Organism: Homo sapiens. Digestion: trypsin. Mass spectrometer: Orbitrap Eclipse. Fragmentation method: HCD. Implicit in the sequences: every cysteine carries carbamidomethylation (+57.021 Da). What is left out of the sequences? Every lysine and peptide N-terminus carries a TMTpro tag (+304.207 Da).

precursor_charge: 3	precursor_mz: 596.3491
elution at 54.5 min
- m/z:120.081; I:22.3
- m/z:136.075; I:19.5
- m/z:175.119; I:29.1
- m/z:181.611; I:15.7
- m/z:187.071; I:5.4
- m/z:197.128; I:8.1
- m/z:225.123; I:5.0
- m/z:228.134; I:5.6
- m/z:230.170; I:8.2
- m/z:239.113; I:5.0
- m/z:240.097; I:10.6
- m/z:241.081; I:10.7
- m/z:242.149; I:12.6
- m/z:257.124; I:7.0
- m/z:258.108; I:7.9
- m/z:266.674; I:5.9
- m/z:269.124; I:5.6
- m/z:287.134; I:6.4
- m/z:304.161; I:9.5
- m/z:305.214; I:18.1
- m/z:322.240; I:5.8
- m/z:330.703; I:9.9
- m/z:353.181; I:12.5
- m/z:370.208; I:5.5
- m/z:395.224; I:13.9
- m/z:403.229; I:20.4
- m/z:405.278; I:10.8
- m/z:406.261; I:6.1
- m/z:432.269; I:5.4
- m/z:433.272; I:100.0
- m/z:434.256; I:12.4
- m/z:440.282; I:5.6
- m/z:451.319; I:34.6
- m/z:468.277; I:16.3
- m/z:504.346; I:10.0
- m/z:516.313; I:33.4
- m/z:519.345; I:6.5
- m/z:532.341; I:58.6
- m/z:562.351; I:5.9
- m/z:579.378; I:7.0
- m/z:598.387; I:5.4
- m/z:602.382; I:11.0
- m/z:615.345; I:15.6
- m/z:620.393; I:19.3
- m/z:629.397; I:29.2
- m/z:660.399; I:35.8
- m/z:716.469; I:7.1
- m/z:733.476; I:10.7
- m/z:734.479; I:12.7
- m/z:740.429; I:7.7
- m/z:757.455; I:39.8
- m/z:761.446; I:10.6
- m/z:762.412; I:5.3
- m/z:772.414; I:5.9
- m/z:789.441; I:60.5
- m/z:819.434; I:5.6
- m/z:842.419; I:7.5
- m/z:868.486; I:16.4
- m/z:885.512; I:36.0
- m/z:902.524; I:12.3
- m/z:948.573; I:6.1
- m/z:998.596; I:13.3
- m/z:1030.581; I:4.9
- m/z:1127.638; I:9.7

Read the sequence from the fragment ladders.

Neutral precursor mass: 1786.025 Da, from m/z 596.3491 at charge 3+.

y-ion series, C-terminus onward, starting at 19.018 (water plus a proton):
y1 175.119: +156.101 = R
y2 304.161: +129.042 = E
y3 403.229: +99.068 = V
y4 516.313: +113.084 = L/I
y5 629.397: +113.084 = L/I
y6 757.455: +128.058 = Q
y7 885.512: +128.057 = Q
y8 998.596: +113.084 = L/I
y9 1127.638: +129.042 = E
Spacing between the final y ion and MH+: 659.39 = residues not identified by this step

We read the b series from the N-terminus, starting from a proton (1.007):
b1 433.272: +432.265 = Q with the terminal +304.21
b2 532.341: +99.069 = V
b3 660.399: +128.058 = Q
b4 789.441: +129.042 = E
b5 902.524: +113.083 = L/I
b6 1030.581: +128.057 = Q

The peptide in the match is QVQELQQLLVER, at 1786.027 Da by calculation. These steps cannot tell L from I.

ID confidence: near certain, 99%
Annotated peaks:
m/z 175.119: y1
m/z 304.161: y2
m/z 403.229: y3
m/z 516.313: y4
m/z 629.397: y5
m/z 757.455: y6
m/z 885.512: y7
m/z 998.596: y8
m/z 1127.638: y9
m/z 433.272: b1
m/z 532.341: b2
m/z 660.399: b3
m/z 789.441: b4
m/z 902.524: b5
m/z 1030.581: b6
m/z 287.134: y2-17
m/z 740.429: y6-17
m/z 868.486: y7-17
m/z 434.256: y7-18^2
m/z 772.414: b4-17
m/z 405.278: a1
m/z 504.346: a2
m/z 761.446: a4
m/z 228.134: internal-VQ
m/z 240.097: internal-QE-18
m/z 242.149: internal-LQ
m/z 257.124: internal-QQ
m/z 258.108: internal-QE
m/z 370.208: internal-LQQ
m/z 305.214: cleaved tag